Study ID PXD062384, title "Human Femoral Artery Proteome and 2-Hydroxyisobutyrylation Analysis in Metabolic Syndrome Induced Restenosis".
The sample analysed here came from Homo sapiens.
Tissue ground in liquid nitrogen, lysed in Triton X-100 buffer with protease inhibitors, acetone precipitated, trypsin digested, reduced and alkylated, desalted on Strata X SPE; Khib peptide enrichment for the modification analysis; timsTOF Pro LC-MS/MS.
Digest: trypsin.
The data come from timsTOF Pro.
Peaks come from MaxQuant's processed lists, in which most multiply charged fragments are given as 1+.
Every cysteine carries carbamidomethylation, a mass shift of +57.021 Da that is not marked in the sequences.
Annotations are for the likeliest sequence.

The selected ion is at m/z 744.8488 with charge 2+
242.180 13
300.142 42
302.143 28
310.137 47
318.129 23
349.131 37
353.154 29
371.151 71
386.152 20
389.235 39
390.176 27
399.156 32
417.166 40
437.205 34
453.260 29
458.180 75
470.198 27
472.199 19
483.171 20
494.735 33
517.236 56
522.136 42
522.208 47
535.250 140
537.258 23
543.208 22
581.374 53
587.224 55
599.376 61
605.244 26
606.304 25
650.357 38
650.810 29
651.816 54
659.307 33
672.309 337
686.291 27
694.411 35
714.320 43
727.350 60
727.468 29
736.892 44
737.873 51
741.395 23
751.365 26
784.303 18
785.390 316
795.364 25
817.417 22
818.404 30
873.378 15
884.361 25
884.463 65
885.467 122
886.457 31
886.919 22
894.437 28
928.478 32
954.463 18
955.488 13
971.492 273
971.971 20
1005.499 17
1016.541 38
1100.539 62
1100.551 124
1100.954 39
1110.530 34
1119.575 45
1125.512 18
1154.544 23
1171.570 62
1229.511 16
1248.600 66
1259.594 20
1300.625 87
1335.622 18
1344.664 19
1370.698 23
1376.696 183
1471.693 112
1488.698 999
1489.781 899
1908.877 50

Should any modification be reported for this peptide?
None to report.

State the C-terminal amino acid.
R, that is, arginine.

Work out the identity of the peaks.
y5	535.250
y6 +H	672.309
y7 +L	785.390
y8 +V	884.463
y9 +S	971.492
y10 +E	1100.539
y11 +A	1171.570
y12 +E	1300.625
y12++	650.810
b3 +STE	318.129
b6 +AES	605.244
b9 +VLH	954.463
y3-NH3	302.143
y5-H2O	517.236
y11-NH3	1154.544
b4-H2O	371.151
b6-H2O	587.224
b7-H2O	686.291
precursor	1488.698
int(EAES)	417.166

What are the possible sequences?
  STEAESVLHSEGSR, 0.99

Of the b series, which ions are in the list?
b3, b6 and b9.